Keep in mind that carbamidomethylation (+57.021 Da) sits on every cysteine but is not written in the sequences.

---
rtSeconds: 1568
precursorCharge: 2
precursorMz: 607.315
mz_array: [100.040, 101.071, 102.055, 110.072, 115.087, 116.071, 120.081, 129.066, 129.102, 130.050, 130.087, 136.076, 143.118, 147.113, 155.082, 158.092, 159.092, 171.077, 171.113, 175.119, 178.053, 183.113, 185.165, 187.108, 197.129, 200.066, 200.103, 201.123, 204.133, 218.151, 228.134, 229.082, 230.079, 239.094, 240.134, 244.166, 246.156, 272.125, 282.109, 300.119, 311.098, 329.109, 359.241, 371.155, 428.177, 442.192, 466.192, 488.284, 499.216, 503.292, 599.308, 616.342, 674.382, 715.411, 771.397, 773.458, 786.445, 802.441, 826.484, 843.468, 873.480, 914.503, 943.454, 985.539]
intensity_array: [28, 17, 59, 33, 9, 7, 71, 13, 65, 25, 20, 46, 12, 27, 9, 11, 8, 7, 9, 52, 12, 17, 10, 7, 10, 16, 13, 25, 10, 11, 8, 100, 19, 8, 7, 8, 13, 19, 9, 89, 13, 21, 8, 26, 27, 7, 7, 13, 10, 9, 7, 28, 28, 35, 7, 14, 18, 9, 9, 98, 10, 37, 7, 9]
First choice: [Acetyl]-GEAAGAVQELAR [secure, 99%]
Molecular formula: C50H84N16O19; Calculated monoisotopic mass: 1212.6099 Da; Intensity explained: 55%; Backbone bonds with an ion: 11 of 11; Protein match: ProSAAS (PCSK1N, Q9UHG2); Organism: Homo sapiens; Neutral mass: 1212.615 Da; Residues the ladder does not order: none
Fragment annotation: y1 (175.119), y2 (246.156), y3 (359.241), y4 (488.284), y5 (616.342), y6 (715.411), y7 (786.445), y8 (843.468), y9 (914.503), y10 (985.539), b1 (100.040), b2 (229.082), b3 (300.119), b4 (371.155), b5 (428.177), b6 (499.216), y1-17 (158.092), y5-17 (599.308), b3-18 (282.109), a3 (272.125), internal AG (129.066), internal AV-28 (143.118), internal AV (171.113), internal AAG (200.103), internal VQ (228.134), imm. Q (101.071), imm. E (102.055)

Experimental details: organism=Homo sapiens. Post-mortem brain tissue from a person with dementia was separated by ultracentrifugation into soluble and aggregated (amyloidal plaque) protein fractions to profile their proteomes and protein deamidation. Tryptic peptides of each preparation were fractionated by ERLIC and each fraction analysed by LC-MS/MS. Brain homogenized in SDS buffer, ultracentrifuged; pellet solubilized in formic acid; reduced, alkylated, trypsin digested; ERLIC (amine column) fractionation into ~26 fractions; nano C18 LC on Q Exactive, data-dependent HCD top10. The sample: run type: fraction series; material: post-mortem brain tissue; clinical group: dementia; fraction: ERLIC fraction 10. The proteins had been digested by trypsin. Method used for fragmentation: HCD.